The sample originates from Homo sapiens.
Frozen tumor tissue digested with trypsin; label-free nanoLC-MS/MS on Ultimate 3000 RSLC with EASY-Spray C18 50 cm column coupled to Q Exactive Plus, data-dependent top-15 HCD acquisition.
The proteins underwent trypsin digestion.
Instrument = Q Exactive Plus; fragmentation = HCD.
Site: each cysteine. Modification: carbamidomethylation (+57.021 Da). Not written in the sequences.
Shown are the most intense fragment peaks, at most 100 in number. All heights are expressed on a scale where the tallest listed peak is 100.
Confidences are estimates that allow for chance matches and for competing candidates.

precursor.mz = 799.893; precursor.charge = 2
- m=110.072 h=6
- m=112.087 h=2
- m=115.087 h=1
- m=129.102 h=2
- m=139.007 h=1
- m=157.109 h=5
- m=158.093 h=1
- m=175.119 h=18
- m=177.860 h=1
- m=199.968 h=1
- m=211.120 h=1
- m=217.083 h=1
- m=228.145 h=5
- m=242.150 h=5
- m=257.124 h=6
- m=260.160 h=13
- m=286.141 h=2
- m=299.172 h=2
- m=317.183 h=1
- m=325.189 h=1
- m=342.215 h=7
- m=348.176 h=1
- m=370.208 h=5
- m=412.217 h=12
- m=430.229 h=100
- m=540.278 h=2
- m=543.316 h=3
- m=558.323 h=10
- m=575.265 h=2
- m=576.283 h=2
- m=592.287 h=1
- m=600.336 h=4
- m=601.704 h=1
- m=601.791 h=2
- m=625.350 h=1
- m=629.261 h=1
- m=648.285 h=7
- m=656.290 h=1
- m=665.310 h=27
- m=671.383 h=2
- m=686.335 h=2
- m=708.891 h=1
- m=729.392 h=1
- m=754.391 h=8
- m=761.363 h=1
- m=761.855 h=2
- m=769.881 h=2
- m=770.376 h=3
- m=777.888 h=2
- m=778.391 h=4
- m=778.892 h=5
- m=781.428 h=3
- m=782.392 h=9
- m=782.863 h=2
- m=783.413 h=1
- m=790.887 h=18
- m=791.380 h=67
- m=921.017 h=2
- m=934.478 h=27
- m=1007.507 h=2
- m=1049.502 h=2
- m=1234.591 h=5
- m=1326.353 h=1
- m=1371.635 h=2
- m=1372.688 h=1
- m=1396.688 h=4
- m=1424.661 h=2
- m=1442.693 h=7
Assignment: RAHGQDLGTAGSCLR, secure, 99%
Modifications: only the fixed ones | Theoretical neutral mass: 1597.7743 Da | Explained intensity: 48% | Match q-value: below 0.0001 | Measured neutral mass: 1597.771 Da
Interpreted peaks: 110.072 imm H | 112.087 imm R-17 | 157.109 y1-18 | 158.093 y1-17 | 175.119 y1 | 211.120 b2-17 | 228.145 b2 | 286.141 internal DLG | 348.176 b3-17 | 575.265 y5-17 | 576.283 b12(2+) | 592.287 y5 | 648.285 b6-17 | 656.290 b13(2+) | 665.310 b6 | 686.335 y13(2+) | 761.363 b7-17 | 778.391 b7 | 790.887 prec-18(2+) | 791.380 prec-17(2+) | 934.478 y9 | 1007.507 b10 | 1049.502 y10 | 1234.591 y12 | 1371.635 y13 | 1424.661 b14 | 1442.693 y14